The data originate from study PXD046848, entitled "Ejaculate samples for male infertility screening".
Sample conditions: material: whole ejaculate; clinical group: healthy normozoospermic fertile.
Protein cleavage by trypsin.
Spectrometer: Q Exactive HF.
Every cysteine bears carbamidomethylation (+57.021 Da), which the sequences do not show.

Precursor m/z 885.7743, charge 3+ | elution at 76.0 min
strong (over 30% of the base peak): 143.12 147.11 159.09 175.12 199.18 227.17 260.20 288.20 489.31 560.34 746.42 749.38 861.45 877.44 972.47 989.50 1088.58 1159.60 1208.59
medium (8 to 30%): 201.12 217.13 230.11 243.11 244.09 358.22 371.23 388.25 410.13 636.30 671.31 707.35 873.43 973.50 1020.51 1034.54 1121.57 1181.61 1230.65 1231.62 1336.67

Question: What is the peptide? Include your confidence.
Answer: LLMYDIANQESFAAVQDWATQIK (confidence 99%)

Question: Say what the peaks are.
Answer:
- 147.11: y1
- 159.09: immonium W
- 199.18: a2
- 227.17: b2
- 230.11: int(TQ)
- 243.11: int(NQ)
- 244.09: int(QD)
- 260.20: y2
- 358.22: b3
- 371.23: y3-17
- 388.25: y3
- 489.31: y4
- 560.34: y5
- 636.30: b5
- 746.42: y6
- 749.38: b6
- 861.45: y7
- 972.47: y8-17
- 989.50: y8
- 1088.58: y9
- 1159.60: y10
- 1230.65: y11

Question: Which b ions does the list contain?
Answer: b2, b3, b5 and b6.

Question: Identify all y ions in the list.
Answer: y1, y2, y3, y4, y5, y6, y7, y8, y9, y10 and y11.

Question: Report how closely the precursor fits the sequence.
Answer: theoretical_mz=885.7756; error=-1.5 ppm.